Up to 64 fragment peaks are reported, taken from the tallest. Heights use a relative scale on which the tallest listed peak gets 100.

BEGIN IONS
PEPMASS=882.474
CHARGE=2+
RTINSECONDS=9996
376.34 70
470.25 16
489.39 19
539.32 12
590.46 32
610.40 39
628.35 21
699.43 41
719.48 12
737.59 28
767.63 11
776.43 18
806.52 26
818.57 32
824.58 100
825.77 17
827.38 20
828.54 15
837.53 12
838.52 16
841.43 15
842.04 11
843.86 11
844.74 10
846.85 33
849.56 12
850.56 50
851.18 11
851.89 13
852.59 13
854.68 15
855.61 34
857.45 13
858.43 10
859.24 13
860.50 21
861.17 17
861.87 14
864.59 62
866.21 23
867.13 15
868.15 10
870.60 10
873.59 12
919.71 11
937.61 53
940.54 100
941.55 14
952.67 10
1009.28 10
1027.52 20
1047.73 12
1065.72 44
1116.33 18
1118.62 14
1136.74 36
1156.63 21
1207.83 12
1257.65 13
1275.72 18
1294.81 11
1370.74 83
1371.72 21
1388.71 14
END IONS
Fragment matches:
y1 376.34
y2 489.39
y3 590.46
y4 737.59
y5 824.58
y6 937.61
y7 1065.72
y8 1136.74
y9 1207.83
y10 1294.81
y12++ 776.43
b4 470.25
b6 628.35
b7 699.43
b8 827.38
b9 940.54
b10 1027.52
b12 1275.72
b13 1388.71
y4-H2O 719.48
y5-H2O 806.52
b5-H2O 539.32
b6-H2O 610.40
b11-H2O 1156.63
b12-H2O 1257.65
b13-H2O 1370.74
precursor-H2O++ 873.59
y5 isotope 825.77
b9 isotope 941.55
Possible sequences: {"[+42.0106]-AVQESAAQLSM[+15.9949]TLK[+229.1629]": "99%"}
Mods: acetylation on the N-terminus, oxidation on M11 and a TMT 6/10/11-plex tag on K14 | Elemental formula: C72[13C]4H131N18[15N]O26S | Theoretical neutral mass: 1762.9338 Da | Bonds covered: 11 of 13 | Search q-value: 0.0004 | From protein: E3 ubiquitin-protein transferase MAEA (Maea, Q4VC33) | Protein positions: 2-15 | Protein's organism: Mus musculus | Order not fixed by the main ion series: A1-V2, Q3-E4

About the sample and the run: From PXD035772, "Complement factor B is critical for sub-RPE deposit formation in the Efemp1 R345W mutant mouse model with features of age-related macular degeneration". The sample is from Mus musculus. The proteins had been digested by trypsin. Acquired on Orbitrap Fusion Lumos with CID. The fragment scans are low resolution (about ±0.5 m/z).